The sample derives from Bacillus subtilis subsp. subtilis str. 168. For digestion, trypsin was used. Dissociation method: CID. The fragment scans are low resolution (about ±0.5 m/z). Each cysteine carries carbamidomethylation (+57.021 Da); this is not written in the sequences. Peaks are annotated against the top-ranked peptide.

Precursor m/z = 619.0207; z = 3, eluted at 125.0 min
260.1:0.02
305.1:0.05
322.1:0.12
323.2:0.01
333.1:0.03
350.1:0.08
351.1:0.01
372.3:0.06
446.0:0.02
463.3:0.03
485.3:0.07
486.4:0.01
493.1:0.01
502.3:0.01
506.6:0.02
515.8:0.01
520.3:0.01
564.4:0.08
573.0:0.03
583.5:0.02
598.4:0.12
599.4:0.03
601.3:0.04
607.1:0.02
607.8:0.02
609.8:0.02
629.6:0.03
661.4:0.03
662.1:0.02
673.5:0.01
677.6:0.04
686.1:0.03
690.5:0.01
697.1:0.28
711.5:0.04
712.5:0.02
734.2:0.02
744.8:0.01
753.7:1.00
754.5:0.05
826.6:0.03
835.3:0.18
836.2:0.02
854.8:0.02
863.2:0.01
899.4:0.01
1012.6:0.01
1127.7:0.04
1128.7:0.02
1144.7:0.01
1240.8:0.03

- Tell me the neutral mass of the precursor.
  M = (m/z − 1.00728) × 3 = 1854.040 Da.

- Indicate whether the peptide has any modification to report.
  Nope.

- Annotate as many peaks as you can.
  372.3,y4
485.3,y5 +I
598.4,y6 +L
711.5,y7 +I
826.6,y8 +D
583.5,y11²⁺ +PEI
661.4,y12²⁺ +R
697.1,y13²⁺ +A
753.7,y14²⁺ +L
835.3,y15²⁺ +Y
350.1,b2 +WY
463.3,b3 +L
573.0,b9²⁺
629.6,b10²⁺ +I
686.1,b11²⁺ +L
322.1,a2
351.1,b2 13C
486.4,y5 13C
599.4,y6 13C
712.5,y7 13C

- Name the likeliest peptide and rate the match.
  WYLARPEIDILIPGAK (near certain, 99%)

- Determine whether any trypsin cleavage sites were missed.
  There are none.

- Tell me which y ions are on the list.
  y4, y5, y6, y7, y8, y11, y12, y13, y14 and y15.

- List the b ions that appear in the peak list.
  b2, b3, b9, b10 and b11.

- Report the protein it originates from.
  Aldo-keto reductase IolS (iolS, P46336), residues 266 to 281.